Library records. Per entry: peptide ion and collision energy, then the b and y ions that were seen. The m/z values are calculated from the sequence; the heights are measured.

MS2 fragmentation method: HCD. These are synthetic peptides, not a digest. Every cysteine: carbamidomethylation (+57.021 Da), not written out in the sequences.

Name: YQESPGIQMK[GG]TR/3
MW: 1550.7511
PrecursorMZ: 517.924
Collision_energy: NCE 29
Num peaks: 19
175.119 18 y1
276.167 18 y2
292.129 26 b2
325.176 7 y4++
389.205 3 y5++
421.172 14 b3
508.204 13 b4
518.305 100 y3
522.785 81 y8++
566.301 16 y9++
630.822 4 y10++
649.345 98 y4
662.278 42 b6
775.362 16 b7
777.404 77 y5
890.488 5 y6
903.421 4 b8
947.509 9 y7
1044.562 9 y8

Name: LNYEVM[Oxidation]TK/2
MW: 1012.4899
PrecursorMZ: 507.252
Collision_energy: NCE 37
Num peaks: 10
147.113 19 y1
228.134 91 b2
248.160 62 y2
312.157 8 y5++
391.198 6 b3
395.196 88 y3
494.264 100 y4
623.307 53 y5
786.370 50 y6
900.413 24 y7

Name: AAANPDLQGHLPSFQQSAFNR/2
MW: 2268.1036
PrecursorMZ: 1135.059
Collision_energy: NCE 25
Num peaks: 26
175.119 5 y1
289.162 3 y2
328.162 6 b4
436.230 5 y3
540.241 7 b6
594.299 5 y5
653.325 7 b7
722.358 5 y6
781.384 6 b8
838.405 4 b9
850.417 4 y7
865.442 16 y15++
971.482 42 y17++
975.464 23 b10
997.485 6 y8
1028.503 17 y18++
1064.022 7 y19++
1088.548 78 b11
1099.541 6 y20++
1181.570 100 y10
1294.654 19 y11
1431.713 7 y12
1488.734 13 y13
1616.793 4 y14
1675.819 3 b16
1729.877 3 y15

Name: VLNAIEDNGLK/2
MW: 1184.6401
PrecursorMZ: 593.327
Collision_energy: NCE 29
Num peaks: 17
147.113 3 y1
213.160 46 b2
317.218 4 y3
327.203 29 b3
394.711 2 y7++
398.240 21 b4
431.261 15 y4
487.251 4 y9++
511.324 2 b5
543.793 3 y10++
546.288 15 y5
675.331 63 y6
788.415 59 y7
859.452 38 y8
869.436 3 b8
973.495 100 y9
1086.579 8 y10

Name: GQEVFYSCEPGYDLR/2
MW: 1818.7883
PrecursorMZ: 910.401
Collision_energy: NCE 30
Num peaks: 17
175.119 20 y1
186.087 76 b2
288.203 77 y2
315.130 100 b3
403.230 12 y3
414.198 22 b4
561.267 11 b5
623.315 3 y5
720.367 93 y6
724.330 6 b6
849.410 16 y7
1009.441 32 y8
1096.473 84 y9
1259.536 75 y10
1406.604 61 y11
1505.673 11 y12
1634.716 5 y13

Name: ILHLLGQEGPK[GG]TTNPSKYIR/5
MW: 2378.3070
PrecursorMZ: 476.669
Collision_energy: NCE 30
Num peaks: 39
175.119 18 y1
227.175 12 b2
239.163 2 b4++
255.154 3 y6+++
288.203 11 y2
290.184 3 y4++
364.234 100 b3
382.227 66 y6++
388.245 8 b7++
439.248 17 y7++
441.246 6 y10+++
451.266 61 y3
452.766 5 b8++
473.597 75 y11+++
477.318 34 b4
481.277 23 b9++
489.772 15 y8++
492.604 42 y12+++
535.618 5 y13+++
540.296 64 y9++
578.304 10 y14+++
579.361 43 y4
590.402 14 b5
597.311 19 y15+++
635.006 23 y16+++
647.424 8 b6
661.365 21 y10++
666.393 24 y5
672.701 10 y17+++
709.891 59 y11++
738.402 56 y12++
763.446 60 y6
775.482 14 b7
802.923 26 y13++
866.952 5 y14++
877.489 12 y7
895.463 14 y15++
978.537 6 y8
1079.584 9 y9

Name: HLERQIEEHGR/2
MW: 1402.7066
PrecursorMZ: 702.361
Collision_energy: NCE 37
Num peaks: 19
175.119 61 y1
232.140 24 y2
251.150 79 b2
369.199 100 y3
380.193 16 b3
498.242 39 y4
512.768 32 y8++
518.265 11 b8++
536.294 26 b4
577.289 10 y9++
586.794 14 b9++
615.305 25 b10++
627.284 14 y5
664.353 8 b5
740.369 9 y6
868.427 39 y7
906.479 50 b7
1035.522 81 b8
1229.602 13 b10